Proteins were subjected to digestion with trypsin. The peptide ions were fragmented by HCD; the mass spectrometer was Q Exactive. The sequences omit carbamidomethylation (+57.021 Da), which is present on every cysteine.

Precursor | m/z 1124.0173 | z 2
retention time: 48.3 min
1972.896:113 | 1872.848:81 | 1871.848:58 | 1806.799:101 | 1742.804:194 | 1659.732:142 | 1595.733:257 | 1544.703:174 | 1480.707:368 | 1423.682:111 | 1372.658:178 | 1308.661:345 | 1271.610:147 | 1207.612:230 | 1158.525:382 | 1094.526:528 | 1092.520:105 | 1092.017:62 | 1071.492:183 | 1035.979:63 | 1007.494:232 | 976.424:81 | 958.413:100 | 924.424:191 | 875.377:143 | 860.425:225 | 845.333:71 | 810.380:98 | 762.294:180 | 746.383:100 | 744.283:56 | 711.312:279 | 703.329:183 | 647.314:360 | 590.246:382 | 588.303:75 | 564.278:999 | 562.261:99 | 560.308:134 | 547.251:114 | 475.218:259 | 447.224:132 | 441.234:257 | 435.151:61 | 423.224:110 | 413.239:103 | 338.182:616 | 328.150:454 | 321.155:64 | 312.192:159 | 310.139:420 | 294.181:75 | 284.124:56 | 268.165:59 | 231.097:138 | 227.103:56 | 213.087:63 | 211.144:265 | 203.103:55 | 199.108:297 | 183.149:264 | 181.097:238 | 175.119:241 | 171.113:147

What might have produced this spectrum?
IPTEFDGDTLSFNVM[Oxidation]PEYR
Probability correct: 0.99
Other candidates: none in contention

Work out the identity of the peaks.
171.11 (internal PT-CO); 175.12 (y_1); 181.10 (internal PT-H2O); 183.15 (a_2); 199.11 (internal PT); 203.10 (internal TE-CO); 211.14 (b_2); 213.09 (internal TE-H2O); 227.10 (internal PE); 231.10 (internal TE); 294.18 (b_3-H2O); 310.14 (internal PTE-H2O); 312.19 (b_3); 321.16 (y_2-NH3); 328.15 (internal PTE); 338.18 (y_2); 413.24 (a_4); 423.22 (b_4-H2O); 435.15 (internal FDGD); 441.23 (b_4); 475.22 (internal PTEF); 547.25 (y_4-NH3); 560.31 (a_5); 564.28 (y_4); 588.30 (b_5); 590.25 (internal PTEFD); 647.31 (y_5-CH4SO); 703.33 (b_6); 711.31 (y_5); 746.38 (y_6-CH4SO); 810.38 (y_6); 860.43 (y_7-CH4SO); 875.38 (b_8); 924.42 (y_7); 958.41 (b_9-H2O); 976.42 (b_9); 1007.49 (y_8-CH4SO); 1071.49 (y_8); 1092.02 (parent-CH4SO++); 1092.52 (parent-CH4SO++ isotope); 1094.53 (y_9-CH4SO); 1158.53 (y_9); 1207.61 (y_10-CH4SO); 1271.61 (y_10); 1308.66 (y_11-CH4SO); 1372.66 (y_11); 1423.68 (y_12-CH4SO); 1480.71 (y_13-CH4SO); 1544.70 (y_13); 1595.73 (y_14-CH4SO); 1659.73 (y_14); 1742.80 (y_15-CH4SO); 1806.80 (y_15); 1871.85 (y_16-CH4SO); 1872.85 (y_16-CH4SO isotope); 1972.90 (y_17-CH4SO)

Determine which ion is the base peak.
Peak at m/z 564.278, assigned y_4: the last 4 residues (PEYR), charge 1+.